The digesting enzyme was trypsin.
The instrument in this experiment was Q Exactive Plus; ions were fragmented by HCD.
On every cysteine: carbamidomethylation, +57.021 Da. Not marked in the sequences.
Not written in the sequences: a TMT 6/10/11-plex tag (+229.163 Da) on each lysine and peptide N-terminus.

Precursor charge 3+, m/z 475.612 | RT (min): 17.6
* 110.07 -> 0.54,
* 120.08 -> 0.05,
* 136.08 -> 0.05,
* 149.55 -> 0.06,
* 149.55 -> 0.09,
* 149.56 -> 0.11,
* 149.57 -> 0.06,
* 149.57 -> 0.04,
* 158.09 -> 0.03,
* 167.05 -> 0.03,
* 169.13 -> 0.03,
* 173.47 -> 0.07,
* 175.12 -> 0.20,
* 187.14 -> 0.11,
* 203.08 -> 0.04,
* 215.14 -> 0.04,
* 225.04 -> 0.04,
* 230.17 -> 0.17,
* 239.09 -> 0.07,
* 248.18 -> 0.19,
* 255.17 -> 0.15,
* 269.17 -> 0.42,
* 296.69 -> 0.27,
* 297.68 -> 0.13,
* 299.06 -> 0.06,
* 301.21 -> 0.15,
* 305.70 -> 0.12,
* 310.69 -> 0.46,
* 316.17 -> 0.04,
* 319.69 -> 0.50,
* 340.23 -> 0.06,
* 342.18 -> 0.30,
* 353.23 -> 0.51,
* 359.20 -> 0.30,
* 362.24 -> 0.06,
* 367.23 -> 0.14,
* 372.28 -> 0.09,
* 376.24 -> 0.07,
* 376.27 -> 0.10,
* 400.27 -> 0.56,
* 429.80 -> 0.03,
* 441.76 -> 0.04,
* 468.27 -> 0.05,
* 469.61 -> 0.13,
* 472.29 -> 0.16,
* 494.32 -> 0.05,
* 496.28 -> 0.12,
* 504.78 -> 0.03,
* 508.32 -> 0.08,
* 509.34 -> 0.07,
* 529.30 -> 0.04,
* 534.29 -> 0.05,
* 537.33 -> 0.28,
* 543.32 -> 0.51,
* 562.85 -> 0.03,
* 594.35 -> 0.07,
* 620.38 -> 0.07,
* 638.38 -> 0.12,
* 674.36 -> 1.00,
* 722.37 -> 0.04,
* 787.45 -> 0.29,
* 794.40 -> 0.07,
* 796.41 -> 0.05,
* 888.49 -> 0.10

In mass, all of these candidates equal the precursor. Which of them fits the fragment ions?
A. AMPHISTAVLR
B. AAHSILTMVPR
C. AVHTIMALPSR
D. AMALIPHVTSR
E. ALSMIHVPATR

Option: C; peptide: AVHTIMALPSR. b and y ions matched: 3 for A, 2 for B, 15 for C, 2 for D and 4 for E.

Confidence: almost certain
Matched peaks:
- 674.36: y6
- 400.27: b2
- 110.07: immonium H
- 543.32: y5
- 319.69: b4++
- 310.69: b4-H2O++
- 269.17: b3++
- 342.18: y3-NH3
- 359.20: y3
- 787.45: y7
- 537.33: b3
- 175.12: y1
- 230.17: cleaved tag
- 472.29: y4
- 301.21: b1
- 367.23: b5-H2O++
- 469.61: p-H2O+++
- 638.38: b4
- 187.14: int TI-CO
- 888.49: y8
- 372.28: a2
- 376.24: b5++
- 509.34: a3
- 620.38: b4-H2O
- 468.27: b7-H2O++
- 441.76: b6++
- 215.14: int TI
- 203.08: int MA
- 316.17: int IMA
- 158.09: y1-NH3